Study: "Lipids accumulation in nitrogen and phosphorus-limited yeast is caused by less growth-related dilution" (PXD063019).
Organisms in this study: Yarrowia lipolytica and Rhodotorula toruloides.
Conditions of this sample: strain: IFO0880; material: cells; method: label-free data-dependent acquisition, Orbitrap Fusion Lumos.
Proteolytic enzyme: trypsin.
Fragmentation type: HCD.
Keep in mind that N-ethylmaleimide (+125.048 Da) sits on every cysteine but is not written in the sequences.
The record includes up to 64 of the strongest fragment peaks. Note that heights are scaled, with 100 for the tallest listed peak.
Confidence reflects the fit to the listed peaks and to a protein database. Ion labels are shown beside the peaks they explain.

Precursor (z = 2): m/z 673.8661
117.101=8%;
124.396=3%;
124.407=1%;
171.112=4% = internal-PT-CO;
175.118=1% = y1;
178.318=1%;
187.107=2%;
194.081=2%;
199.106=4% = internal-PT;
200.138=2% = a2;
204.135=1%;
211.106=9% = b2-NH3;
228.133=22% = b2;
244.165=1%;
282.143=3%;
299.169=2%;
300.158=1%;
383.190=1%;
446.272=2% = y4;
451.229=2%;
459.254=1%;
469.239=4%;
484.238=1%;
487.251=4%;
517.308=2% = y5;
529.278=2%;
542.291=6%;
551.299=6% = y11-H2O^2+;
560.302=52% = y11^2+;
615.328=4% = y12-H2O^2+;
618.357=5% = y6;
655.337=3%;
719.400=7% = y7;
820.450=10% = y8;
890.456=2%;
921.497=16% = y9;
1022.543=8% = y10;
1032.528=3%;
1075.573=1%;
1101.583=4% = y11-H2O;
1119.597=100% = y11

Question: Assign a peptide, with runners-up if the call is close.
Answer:
  VQPTTTTTAGTIR: confident, 99%